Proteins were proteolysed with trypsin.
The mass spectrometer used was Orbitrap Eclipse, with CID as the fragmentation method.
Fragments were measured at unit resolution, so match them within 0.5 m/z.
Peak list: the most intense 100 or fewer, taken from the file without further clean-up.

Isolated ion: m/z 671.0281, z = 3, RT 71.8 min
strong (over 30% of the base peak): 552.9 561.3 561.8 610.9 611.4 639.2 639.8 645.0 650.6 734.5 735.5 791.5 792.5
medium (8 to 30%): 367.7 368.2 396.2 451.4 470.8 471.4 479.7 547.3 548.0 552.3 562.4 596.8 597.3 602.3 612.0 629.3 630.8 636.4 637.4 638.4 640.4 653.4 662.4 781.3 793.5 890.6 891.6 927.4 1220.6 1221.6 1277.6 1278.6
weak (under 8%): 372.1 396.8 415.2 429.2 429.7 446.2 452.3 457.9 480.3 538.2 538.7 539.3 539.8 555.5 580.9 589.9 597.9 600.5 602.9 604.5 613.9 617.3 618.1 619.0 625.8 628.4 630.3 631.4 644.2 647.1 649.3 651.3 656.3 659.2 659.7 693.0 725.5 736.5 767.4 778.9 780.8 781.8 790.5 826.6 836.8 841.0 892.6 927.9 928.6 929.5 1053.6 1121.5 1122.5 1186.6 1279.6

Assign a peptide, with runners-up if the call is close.
[TMTpro]-WHDNTYVGPWK[TMTpro]
Certainty: almost certain, 99%

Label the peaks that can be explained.
791.5	y4
610.9	b7++
639.8	b8++
792.5	y4 isotope
734.5	y3
561.3	b6++
735.5	y3 isotope
451.4	y1
367.7	y3++
552.3	b6-H2O++
890.6	y5
470.8	b5-H2O++
396.2	y4++
479.7	b5++
781.3	b10++
1277.6	b8
1220.6	b7
452.3	y1 isotope
1121.5	b6
628.4	b2
1053.6	y6
600.5	a2

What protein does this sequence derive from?
Lipoprotein (KY5_0159c, A0A291Q0Z9), residues 465 to 475.